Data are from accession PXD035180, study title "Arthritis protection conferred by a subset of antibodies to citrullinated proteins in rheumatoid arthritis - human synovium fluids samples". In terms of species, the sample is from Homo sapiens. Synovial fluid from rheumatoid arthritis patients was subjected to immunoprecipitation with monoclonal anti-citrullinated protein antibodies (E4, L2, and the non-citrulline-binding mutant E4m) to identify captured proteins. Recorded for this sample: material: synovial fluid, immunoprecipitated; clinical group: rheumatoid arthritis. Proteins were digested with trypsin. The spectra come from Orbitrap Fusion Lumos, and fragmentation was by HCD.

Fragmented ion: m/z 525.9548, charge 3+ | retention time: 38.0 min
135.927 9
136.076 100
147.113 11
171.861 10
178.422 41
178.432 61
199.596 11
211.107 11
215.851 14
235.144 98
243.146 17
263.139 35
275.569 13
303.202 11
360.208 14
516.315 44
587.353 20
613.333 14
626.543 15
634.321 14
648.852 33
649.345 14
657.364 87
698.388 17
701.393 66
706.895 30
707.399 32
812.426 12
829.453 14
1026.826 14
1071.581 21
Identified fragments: imm. Y at 136.076, y1 at 147.113, a2 at 235.144, NK internal at 243.146, b2 at 263.139, y3 at 303.202, y5 at 516.315, y6 at 587.353, b5 at 634.321, y12-NH3++ at 648.852, y12++ at 657.364, y13-NH3++ at 698.388, y7 at 701.393, y13++ at 706.895, y13++ isotope at 707.399, y8-NH3 at 812.426, y8 at 829.453, y10 at 1071.581
Peptide call: YVNKEIQNAVNGVK
Estimated confidence: very high
Runners-up: none
Mods: none
Calculated monoisotopic mass: 1574.8417 Da
Matched intensity: 73%
Cleavages seen: 10 of 13
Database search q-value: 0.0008
Taxon: Homo sapiens